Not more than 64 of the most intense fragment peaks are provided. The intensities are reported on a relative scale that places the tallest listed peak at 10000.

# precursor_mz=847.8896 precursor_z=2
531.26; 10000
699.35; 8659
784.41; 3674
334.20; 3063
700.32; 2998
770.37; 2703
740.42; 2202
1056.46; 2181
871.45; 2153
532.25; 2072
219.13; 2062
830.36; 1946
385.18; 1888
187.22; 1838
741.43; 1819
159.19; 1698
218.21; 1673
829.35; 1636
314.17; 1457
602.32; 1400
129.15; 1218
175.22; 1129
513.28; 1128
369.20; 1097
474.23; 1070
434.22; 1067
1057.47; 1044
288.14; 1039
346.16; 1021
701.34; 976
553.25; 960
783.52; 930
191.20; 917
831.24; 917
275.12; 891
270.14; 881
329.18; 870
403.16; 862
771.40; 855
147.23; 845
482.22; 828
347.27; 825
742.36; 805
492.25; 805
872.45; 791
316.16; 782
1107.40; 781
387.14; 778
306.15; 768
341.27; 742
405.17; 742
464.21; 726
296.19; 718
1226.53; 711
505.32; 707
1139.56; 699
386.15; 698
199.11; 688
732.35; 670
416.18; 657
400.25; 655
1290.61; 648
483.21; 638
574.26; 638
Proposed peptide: SVM[+15.9949]ASM[+15.9949]GQTAPAPSEAK (almost certain, 99%)
Modifications: oxidation on M3 and oxidation on M6
Theoretical neutral mass: 1693.7651 Da
Intensity explained: 59%
From protein: Ethanolamine ammonia-lyase small subunit (eutC, Q8XEH3)
Position in protein: 12-28
Neutral mass: 1693.765 Da
Ions assigned:
129.15: y1-H2O
147.23: y1
159.19: a2
187.22: b2
218.21: y2
306.15: a3
316.16: b3-H2O
329.18: y3-H2O
334.20: b3
387.14: b4-H2O
405.17: b4
416.18: y4-H2O
434.22: y4
464.21: a5
474.23: b5-H2O
492.25: b5
513.28: y5-H2O
531.26: y5
532.25: y5 iso1
602.32: y6
699.35: y7
700.32: y7 iso1
770.37: y8
771.40: y8 iso1
871.45: y9
872.45: y9 iso1
1056.46: y11
1057.47: y11 iso1
1290.61: y13

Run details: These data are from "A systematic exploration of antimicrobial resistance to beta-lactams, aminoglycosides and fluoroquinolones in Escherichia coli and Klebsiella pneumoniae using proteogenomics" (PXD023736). Organism(s): Escherichia coli. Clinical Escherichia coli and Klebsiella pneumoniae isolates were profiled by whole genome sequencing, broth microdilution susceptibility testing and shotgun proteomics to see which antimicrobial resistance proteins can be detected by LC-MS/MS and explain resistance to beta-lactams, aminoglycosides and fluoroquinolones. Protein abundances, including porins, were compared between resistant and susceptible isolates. Recorded for this sample: material: cell pellet; medium: Mueller-Hinton II broth; time: overnight culture. Cleaved with trypsin. How were the spectra acquired? On Orbitrap Fusion Lumos, using HCD. Fragment tolerance: 0.5 m/z.